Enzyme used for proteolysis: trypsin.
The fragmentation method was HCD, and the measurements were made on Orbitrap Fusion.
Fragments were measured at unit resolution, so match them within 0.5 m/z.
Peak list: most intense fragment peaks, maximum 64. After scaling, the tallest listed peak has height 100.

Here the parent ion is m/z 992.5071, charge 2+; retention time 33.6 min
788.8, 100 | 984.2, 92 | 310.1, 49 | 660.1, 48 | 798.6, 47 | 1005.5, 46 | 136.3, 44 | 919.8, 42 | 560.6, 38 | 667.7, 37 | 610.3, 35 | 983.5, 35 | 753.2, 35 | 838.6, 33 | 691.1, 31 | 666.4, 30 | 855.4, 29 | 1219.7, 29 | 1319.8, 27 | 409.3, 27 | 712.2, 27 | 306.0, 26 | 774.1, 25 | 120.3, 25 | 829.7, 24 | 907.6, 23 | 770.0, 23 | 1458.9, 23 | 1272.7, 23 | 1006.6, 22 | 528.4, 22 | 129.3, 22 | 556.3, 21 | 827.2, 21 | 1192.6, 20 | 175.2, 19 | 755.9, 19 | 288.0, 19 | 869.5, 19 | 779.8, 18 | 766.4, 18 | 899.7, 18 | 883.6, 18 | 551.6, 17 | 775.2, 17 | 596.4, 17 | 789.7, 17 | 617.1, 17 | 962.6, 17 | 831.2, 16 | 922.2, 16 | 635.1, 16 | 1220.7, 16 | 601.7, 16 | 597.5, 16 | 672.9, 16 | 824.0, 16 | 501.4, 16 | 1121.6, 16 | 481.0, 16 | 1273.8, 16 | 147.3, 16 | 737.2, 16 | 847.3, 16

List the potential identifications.
FQGGHNAGHTLVVGEAVYK
Estimated probability: 99%

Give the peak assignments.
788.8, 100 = n/a | 984.2, 92 = n/a | 310.1, 49 = y2+ | 660.1, 48 = b13++ | 798.6, 47 = n/a | 1005.5, 46 = n/a | 136.3, 44 = Imm-Y | 919.8, 42 = b18++ | 560.6, 38 = n/a | 667.7, 37 = n/a | 610.3, 35 = b12++ | 983.5, 35 = prec-H2O++ | 753.2, 35 = b15++ | 838.6, 33 = n/a | 691.1, 31 = n/a | 666.4, 30 = y6+ | 855.4, 29 = n/a | 1219.7, 29 = b12+ | 1319.8, 27 = n/a | 409.3, 27 = y3+ | 712.2, 27 = b7+ | 306.0, 26 = n/a | 774.1, 25 = n/a | 120.3, 25 = n/a | 829.7, 24 = n/a | 907.6, 23 = n/a | 770.0, 23 = n/a | 1458.9, 23 = n/a | 1272.7, 23 = y12+ | 1006.6, 22 = n/a | 528.4, 22 = n/a | 129.3, 22 = n/a | 556.3, 21 = n/a | 827.2, 21 = n/a | 1192.6, 20 = n/a | 175.2, 19 = n/a | 755.9, 19 = n/a | 288.0, 19 = n/a | 869.5, 19 = n/a | 779.8, 18 = n/a | 766.4, 18 = n/a | 899.7, 18 = n/a | 883.6, 18 = n/a | 551.6, 17 = n/a | 775.2, 17 = n/a | 596.4, 17 = n/a | 789.7, 17 = n/a | 617.1, 17 = n/a | 962.6, 17 = n/a | 831.2, 16 = n/a | 922.2, 16 = n/a | 635.1, 16 = n/a | 1220.7, 16 = b12+ 13C | 601.7, 16 = n/a | 597.5, 16 = n/a | 672.9, 16 = n/a | 824.0, 16 = n/a | 501.4, 16 = n/a | 1121.6, 16 = n/a | 481.0, 16 = n/a | 1273.8, 16 = y12+ 13C | 147.3, 16 = y1+ | 737.2, 16 = n/a | 847.3, 16 = n/a

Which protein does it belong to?
Adenylosuccinate synthetase (purA, B7L289), residues 33 to 51.

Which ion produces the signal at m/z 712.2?
It is b7+ at m/z 712.2: the first 7 residues (FQGGHNA), charge 1+.